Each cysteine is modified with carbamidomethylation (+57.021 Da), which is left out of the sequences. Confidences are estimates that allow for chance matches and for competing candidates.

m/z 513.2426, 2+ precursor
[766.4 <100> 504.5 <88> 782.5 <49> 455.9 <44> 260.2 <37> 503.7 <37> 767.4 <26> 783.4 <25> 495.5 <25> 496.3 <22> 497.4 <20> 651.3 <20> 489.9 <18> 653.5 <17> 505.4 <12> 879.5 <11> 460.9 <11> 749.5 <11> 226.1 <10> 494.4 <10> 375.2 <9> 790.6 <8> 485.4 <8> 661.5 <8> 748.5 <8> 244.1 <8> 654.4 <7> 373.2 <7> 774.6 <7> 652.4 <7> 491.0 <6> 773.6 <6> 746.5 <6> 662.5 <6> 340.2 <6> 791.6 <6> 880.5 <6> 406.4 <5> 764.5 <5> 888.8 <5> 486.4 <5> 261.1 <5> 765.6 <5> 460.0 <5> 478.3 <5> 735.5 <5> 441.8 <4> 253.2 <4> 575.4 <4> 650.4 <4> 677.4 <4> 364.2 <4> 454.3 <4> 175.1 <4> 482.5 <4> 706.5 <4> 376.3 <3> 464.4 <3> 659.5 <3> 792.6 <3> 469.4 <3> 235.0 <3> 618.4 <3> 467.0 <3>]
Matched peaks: 260.2 is y2 +LK; 375.2 is y3 +D; 653.5 is y5 +YD; 782.5 is y6 +E; 455.9 is y7++ +K; 244.1 is b2 +DK; 373.2 is b3 +E; 651.3 is b5 +YD; 766.4 is b6 +D; 879.5 is b7 +L; 764.5 is y6-H2O; 226.1 is b2-H2O; 748.5 is b6-H2O; 504.5 is precursor-H2O++; 652.4 is b5 isotope; 654.4 is y5 isotope; 767.4 is b6 isotope; 783.4 is y6 isotope; 880.5 is b7 isotope
Assignment: DKEYDDLK
Match probability: 0.99
Mods: none; Molecular formula: C44H68N10O18; Monoisotopic mass: 1024.4713 Da; Precursor error: -0.6 ppm; Matched intensity: 59%; Bonds covered: 6 of 7; Protein: Isoleucine--tRNA ligase (ileS, Q6MT28); Residues the ladder does not order: Y4-D5

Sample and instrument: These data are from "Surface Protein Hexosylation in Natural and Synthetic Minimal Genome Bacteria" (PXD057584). Species in the dataset: Mycoplasmoides genitalium G37 and Mycoplasma mycoides subsp. capri str. GM12. Sample details: strain: JCVI-Syn3A; material: membrane-enriched cell fraction; genotype: synthetic minimal genome; medium: SP4 medium with 3 mg/mL maltose; time: stationary phase; extract: trypsin/Lys-C digest, C18 cleanup. Digestion of the proteins employed trypsin. Tandem mass spectra were obtained on LTQ Orbitrap Velos Pro. Fragments were measured at unit resolution, so match them within 0.5 m/z.